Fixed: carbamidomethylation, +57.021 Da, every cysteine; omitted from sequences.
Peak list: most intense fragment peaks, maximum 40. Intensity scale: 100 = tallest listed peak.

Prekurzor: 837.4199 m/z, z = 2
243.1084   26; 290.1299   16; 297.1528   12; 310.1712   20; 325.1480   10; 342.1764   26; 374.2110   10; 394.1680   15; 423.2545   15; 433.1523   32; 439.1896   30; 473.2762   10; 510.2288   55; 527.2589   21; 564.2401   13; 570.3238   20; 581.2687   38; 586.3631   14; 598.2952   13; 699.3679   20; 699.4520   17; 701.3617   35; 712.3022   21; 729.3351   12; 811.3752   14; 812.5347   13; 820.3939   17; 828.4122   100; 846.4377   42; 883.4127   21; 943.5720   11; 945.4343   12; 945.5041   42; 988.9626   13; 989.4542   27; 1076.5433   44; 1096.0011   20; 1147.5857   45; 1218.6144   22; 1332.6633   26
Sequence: QNVNAAMVFEFLYK (0.99)
Modified residues: none
Molecular formula: C78H116N18O21S
Calculated mass: 1672.8283 Da
Mass error: -1.8 ppm
Protein match: AP-2 complex subunit mu (AP2M1, Q96CW1)
Position in protein: 71-84
Organism: Homo sapiens
Residues the ladder does not order: Q1-N2, Y13-K14
Annotated peaks:
243.1084   26 <b2>; 290.1299   16 <?>; 297.1528   12 <?>; 310.1712   20 <y2>; 325.1480   10 <b3-NH3>; 342.1764   26 <b3>; 374.2110   10 <?>; 394.1680   15 <?>; 423.2545   15 <y3>; 433.1523   32 <?>; 439.1896   30 <b4-NH3>; 473.2762   10 <?>; 510.2288   55 <b5-NH3>; 527.2589   21 <b5>; 564.2401   13 <?>; 570.3238   20 <y4>; 581.2687   38 <b6-NH3>; 586.3631   14 <?>; 598.2952   13 <b6>; 699.3679   20 <y5>; 699.4520   17 <?>; 701.3617   35 <?>; 712.3022   21 <b7-NH3>; 729.3351   12 <b7>; 811.3752   14 <b8-NH3>; 812.5347   13 <?>; 820.3939   17 <?>; 828.4122   100 <b8>; 846.4377   42 <y6>; 883.4127   21 <?>; 943.5720   11 <?>; 945.4343   12 <?>; 945.5041   42 <y7>; 988.9626   13 <?>; 989.4542   27 <?>; 1076.5433   44 <y8>; 1096.0011   20 <?>; 1147.5857   45 <y9>; 1218.6144   22 <y10>; 1332.6633   26 <y11>

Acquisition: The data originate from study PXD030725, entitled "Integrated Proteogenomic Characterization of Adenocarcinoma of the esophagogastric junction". Species: Homo sapiens. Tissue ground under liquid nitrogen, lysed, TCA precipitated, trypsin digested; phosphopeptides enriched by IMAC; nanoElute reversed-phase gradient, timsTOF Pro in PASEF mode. Experimental condition: material: esophagogastric junction tissue. Proteolysis: trypsin.